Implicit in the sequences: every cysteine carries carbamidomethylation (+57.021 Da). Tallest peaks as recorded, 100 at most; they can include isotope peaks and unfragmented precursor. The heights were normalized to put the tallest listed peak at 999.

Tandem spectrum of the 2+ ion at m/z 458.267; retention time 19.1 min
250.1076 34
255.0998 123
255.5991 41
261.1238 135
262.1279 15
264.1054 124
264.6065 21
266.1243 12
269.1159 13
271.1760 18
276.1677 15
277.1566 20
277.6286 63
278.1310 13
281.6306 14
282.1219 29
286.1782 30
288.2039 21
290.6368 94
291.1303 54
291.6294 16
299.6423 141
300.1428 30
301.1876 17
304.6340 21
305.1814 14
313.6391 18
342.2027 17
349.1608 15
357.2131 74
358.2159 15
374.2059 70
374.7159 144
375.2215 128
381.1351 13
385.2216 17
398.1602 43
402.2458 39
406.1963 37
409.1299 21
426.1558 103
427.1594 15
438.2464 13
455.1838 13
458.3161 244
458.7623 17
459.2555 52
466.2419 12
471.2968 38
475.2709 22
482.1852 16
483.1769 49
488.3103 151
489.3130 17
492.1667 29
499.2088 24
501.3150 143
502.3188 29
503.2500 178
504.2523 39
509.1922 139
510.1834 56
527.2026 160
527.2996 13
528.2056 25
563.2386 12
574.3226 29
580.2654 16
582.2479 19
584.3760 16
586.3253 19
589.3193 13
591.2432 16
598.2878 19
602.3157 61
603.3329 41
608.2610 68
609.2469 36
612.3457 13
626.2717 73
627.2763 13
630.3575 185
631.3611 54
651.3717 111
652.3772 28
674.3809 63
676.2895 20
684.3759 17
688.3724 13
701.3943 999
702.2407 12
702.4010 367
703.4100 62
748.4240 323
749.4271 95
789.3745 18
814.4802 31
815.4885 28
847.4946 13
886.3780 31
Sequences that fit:
* TLAEVNLR, 99%
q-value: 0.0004; Source protein: Transporter (MXAN_6785, Q1CXH1); Observed mass: 914.519 Da; Residues whose order the peaks leave open: L7-R8
Annotation: 288.2039 y2, 402.2458 y3, 501.3150 y4, 630.3575 y5, 701.3943 y6, 814.4802 y7, 286.1782 b3, 271.1760 y2-NH3, 385.2216 y3-NH3, 612.3457 y5-H2O, 502.3188 y4 isotope, 631.3611 y5 isotope, 702.4010 y6 isotope, 703.4100 y6 2nd isotope, 815.4885 y7 isotope

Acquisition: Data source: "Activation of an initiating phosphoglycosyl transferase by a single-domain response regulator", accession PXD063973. Sample source (organism): Myxococcus xanthus DK 1622. Sample details: strain: DK1622 background; material: cells. The protein sample was treated with trypsin for digestion. Fragmentation was carried out by HCD, with Orbitrap Exploris 480 as the instrument.